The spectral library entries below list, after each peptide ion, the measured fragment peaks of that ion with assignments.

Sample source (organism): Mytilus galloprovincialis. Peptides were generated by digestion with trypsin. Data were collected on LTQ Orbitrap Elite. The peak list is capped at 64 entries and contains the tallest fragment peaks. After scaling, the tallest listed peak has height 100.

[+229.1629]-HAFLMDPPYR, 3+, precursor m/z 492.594
104.053 6 M immonium
110.071 49 H immonium
113.107 2
120.081 43 F immonium
132.141 3
136.076 7 Y immonium
157.133 2
169.134 2
175.119 11 y1
175.156 3
185.092 2
188.159 2
217.137 2
230.170 50 intact tag
233.128 4 internal PY-CO
240.170 3
248.180 36
251.247 40
253.254 3
257.255 44
261.124 4 internal PY
261.268 61
321.156 2 y2-NH3
331.114 2
338.182 2 y2
339.234 4 a1
345.197 4
351.311 3
366.226 2
367.229 36 b1
375.202 3
376.276 9
377.238 7
410.271 5 a2
416.248 3
418.209 11 y3-NH3
420.281 6
429.302 2
435.235 21 y3
438.266 55 b2
472.254 4
473.292 4
490.318 2
514.276 3 y4-H2O
515.260 16 y4-NH3
532.287 100 y4
544.329 16
557.339 10 a3
576.281 14
585.335 45 b3
657.412 14
669.415 6
698.420 7 b4
723.349 3
742.499 4
757.441 2
770.494 3
782.496 2
825.411 3
883.576 2
1300.688 3
1370.742 3
1466.820 2
1473.491 2
Probability correct: 0.99

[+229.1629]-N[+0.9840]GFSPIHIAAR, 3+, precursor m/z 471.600
110.071 89 H immonium
116.071 3
120.081 19 F immonium
143.082 2 internal AA
166.062 3
175.119 29 y1
175.157 2
183.149 8
185.129 4 internal IA
223.156 25 internal IH-CO
229.130 9 y2-NH3
230.170 19 intact tag
246.156 5 y2
248.182 6
251.151 21 internal IH
253.242 15
257.255 16
259.275 19
300.167 6 y3-NH3
304.178 3
315.177 8
315.261 2
317.193 32 y3
322.188 4 internal HIA
343.256 4
345.197 29 b1
348.204 3 internal PIH
358.230 4
376.276 3
386.261 3
393.226 4 internal HIAA
402.219 24 b2
410.253 3
413.252 2 y4-NH3
430.278 57 y4
485.285 3
521.293 21 a3
549.288 36 b3
550.302 11
567.336 66 y5
590.315 3
606.309 4
608.325 31 a4
618.309 41 b4-H2O
635.317 4
636.320 100 b4
680.421 20 y6
715.360 6 b5-H2O
733.374 7 b5
777.472 11 y7
818.462 25 a6
846.458 19 b6
864.508 3 y8
994.522 2
1014.538 2
1200.843 2
1239.690 2
1339.762 3
1344.911 3
1361.622 3
1367.083 2
1371.131 3
1411.083 2
1423.408 2
Probability correct: 0.99

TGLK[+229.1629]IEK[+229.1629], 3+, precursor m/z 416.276
102.054 2 E immonium
110.071 5
113.071 2
120.081 3
132.142 2
133.043 2
136.076 2
143.118 8
158.093 2
159.076 20 b2
175.119 3
188.159 3
230.170 100 intact tag
246.127 2
248.181 3
253.242 40
254.150 3 b3-H2O
255.249 3
255.261 44
261.269 51
272.161 2 b3
313.244 7
315.211 2 b4^2+
317.202 2
330.270 19
345.198 2
351.311 2
376.276 46 y1
386.260 37
387.162 2
404.188 3
443.356 6
454.259 2
471.349 13
487.308 11 y2-H2O
488.333 2 y4^2+
491.304 2
499.345 4
500.375 6
505.319 62 y2
528.371 32 internal GLK[+229.1629]
600.392 2 y3-H2O
601.425 7 a4
604.394 2
611.408 2 b4-H2O
613.460 2
617.399 2
618.402 38 y3
629.419 15 b4
631.378 2
641.453 2 internal GLK[+229.1629]I
675.437 2
678.355 3
690.947 4
746.501 2
817.534 4
818.536 16
865.469 7
931.619 4
933.620 2
987.638 1
988.636 6
990.647 4
1238.466 2
Probability correct: 0.98

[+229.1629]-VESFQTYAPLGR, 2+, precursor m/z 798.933
110.072 18
120.081 20 F immonium
175.120 14 y1
183.150 16
188.161 9
217.038 9
230.170 83 intact tag
232.142 9 y2
251.248 95
253.242 87
253.915 7
255.262 80
259.275 100
301.245 19 a1
306.680 7
329.239 15 b1
376.278 21
425.253 18 y4-NH3
442.279 15 y4
458.284 11 b2
466.192 8
482.977 7
493.942 7
545.315 20 b3
551.182 11
632.218 10
641.875 8
692.384 16 b4
705.388 9
745.487 8
746.427 8
754.707 9
774.411 10
776.448 8
783.027 8
784.403 8
820.443 24 b5
825.894 9
835.138 8
866.489 8
893.204 8
893.491 11 a6
905.485 8 y8
910.884 9
921.491 19 b6
973.916 10
974.893 12
1000.406 10
1113.558 11
1125.883 10
1139.583 20 y10
1145.167 10
1252.539 10
1268.629 28 y11
1280.326 11
1307.783 11
1330.582 10
1368.678 15
1438.730 18
1439.726 71
1441.732 60
1516.399 11
1598.956 14
1606.368 12
Probability correct: 0.99